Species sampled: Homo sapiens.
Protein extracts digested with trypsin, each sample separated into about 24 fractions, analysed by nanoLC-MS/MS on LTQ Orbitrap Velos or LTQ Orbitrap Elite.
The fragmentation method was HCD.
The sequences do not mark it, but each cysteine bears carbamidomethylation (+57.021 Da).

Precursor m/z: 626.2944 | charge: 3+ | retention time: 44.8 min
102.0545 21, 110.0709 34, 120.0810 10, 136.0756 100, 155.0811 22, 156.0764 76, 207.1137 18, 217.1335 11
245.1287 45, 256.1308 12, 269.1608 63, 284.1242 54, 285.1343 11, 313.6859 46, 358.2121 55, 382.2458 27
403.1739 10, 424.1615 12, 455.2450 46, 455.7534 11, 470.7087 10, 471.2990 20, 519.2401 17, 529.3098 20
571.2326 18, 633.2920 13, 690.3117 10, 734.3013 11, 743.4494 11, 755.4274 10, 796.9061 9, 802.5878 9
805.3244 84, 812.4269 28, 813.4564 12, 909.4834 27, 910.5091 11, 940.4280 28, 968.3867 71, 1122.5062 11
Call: AYFHNGDYPGEPFILH
Assignment confidence: 99%
Lower-ranked matches: none found
PTMs: none
Molecular formula: C90H117N21O24
Monoisotopic mass: 1875.8580 Da
Bond coverage: 9 of 15
Source protein: Receptor-type tyrosine-protein phosphatase C (PTPRC, P08575)
Location: 554-569
Species: Homo sapiens
Stretches of unproven order: A1-H4, N5-D7, G10-E11
Assigned peaks: [(102.0545, "imm(E)"), (110.0709, "imm(H)"), (120.0810, "imm(F)"), (136.0756, "imm(Y)"), (155.0811, "internal PG"), (156.0764, "y(1)"), (207.1137, "a(2)"), (217.1335, "internal PF-CO"), (245.1287, "internal PF"), (269.1608, "y(2)"), (284.1242, "internal PGE"), (285.1343, "internal FH"), (313.6859, "y(5) 2+"), (358.2121, "internal PFI"), (382.2458, "y(3)"), (403.1739, "b(7) 2+"), (455.2450, "y(8) 2+"), (471.2990, "internal PFIL"), (519.2401, "b(4)"), (529.3098, "y(4)"), (805.3244, "b(7)"), (812.4269, "y(7)"), (909.4834, "y(8)"), (968.3867, "b(8)")]